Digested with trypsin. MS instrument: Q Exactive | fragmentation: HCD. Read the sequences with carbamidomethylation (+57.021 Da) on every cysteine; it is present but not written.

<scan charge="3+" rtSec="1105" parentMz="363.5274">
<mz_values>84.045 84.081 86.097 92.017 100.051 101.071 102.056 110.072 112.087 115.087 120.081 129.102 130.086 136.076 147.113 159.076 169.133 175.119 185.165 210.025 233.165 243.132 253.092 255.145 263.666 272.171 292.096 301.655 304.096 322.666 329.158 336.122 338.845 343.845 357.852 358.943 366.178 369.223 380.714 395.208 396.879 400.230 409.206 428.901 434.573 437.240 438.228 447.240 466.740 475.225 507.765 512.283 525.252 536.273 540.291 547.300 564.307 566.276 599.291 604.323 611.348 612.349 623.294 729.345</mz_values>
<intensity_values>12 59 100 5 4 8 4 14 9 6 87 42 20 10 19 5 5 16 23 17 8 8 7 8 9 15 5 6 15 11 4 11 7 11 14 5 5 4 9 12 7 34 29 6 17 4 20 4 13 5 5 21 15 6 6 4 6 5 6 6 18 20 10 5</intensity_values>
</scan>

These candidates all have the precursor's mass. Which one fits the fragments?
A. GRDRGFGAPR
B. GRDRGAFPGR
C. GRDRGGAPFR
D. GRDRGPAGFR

Answer: A

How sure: near certain
Peaks accounted for: 175.119 y_1, 272.171 y_2, 400.230 y_4, 547.300 y_5, 604.323 y_6, 380.714 y_7++, 438.228 y_8++, 329.158 b_3, 243.132 b_4++, 409.206 b_8++, 255.145 y_2-NH3, 507.765 y_9-NH3++, 525.252 b_5-NH3, 729.345 b_7-NH3, 357.852 p-NH3+++, 112.087 immonium R-NH3, 120.081 immonium F